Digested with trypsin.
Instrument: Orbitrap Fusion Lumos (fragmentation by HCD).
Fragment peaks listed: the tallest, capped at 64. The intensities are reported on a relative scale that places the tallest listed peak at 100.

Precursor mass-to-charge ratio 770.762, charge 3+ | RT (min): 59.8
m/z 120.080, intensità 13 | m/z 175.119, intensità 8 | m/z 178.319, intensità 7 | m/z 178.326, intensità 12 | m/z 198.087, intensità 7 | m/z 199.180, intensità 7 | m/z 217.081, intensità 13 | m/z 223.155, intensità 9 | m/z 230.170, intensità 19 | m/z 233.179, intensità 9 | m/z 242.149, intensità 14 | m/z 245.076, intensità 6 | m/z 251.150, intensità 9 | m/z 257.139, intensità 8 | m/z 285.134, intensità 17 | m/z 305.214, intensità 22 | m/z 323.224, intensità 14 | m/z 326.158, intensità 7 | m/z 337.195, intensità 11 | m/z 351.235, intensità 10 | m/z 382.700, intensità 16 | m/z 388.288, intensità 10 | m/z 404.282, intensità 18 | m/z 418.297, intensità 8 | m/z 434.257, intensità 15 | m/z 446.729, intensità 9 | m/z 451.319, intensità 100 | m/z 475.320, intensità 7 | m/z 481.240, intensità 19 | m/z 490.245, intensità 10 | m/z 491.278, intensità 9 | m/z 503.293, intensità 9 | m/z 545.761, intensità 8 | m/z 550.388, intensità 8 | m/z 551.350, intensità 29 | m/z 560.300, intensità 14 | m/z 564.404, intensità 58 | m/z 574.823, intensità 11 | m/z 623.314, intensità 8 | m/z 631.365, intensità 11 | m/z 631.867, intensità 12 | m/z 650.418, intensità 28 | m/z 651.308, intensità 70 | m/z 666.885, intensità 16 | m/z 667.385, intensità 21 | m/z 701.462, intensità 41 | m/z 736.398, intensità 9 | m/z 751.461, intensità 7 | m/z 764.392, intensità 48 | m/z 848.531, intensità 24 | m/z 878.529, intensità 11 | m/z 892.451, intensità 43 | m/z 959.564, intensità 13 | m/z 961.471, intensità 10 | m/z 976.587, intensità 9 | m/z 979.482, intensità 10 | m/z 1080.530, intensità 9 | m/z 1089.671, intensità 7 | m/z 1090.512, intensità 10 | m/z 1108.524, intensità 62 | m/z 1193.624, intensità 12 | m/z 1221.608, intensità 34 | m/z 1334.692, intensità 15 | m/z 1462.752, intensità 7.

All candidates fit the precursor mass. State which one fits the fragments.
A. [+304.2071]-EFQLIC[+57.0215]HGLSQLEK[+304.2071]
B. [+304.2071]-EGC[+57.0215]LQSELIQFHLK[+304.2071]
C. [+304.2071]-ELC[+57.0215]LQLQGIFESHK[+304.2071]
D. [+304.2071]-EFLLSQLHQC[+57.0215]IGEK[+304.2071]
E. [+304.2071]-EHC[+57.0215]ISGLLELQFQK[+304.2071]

The answer is B, [+304.2071]-EGC[+57.0215]LQSELIQFHLK[+304.2071]. b and y ions matched in the spectrum: 2 for A, 17 for B, 2 for C, 2 for D and 2 for E.

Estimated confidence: firm, 99%
Matched peaks: 451.319 y(1) +K[+304.2071]; 564.404 y(2) +L; 701.462 y(3) +H; 351.235 y(3) 2+; 848.531 y(4) +F; 976.587 y(5) +Q; 1089.671 y(6) +I; 434.257 b(1) +[+304.2071]-E; 491.278 b(2) +G; 651.308 b(3) +C[+57.0215]; 764.392 b(4) +L; 892.451 b(5) +Q; 979.482 b(6) +S; 1108.524 b(7) +E; 1221.608 b(8) +L; 1334.692 b(9) +I; 1462.752 b(10) +Q; 959.564 y(5)-NH3; 961.471 b(6)-H2O; 1090.512 b(7)-H2O; 623.314 a(3); 736.398 a(4); 1080.530 a(7); 217.081 int(SE); 223.155 int(HL-CO); 242.149 int(LQ); 251.150 int(HL); 257.139 int(FH-CO); 285.134 int(FH); 120.080 F immonium; 305.214 intact tag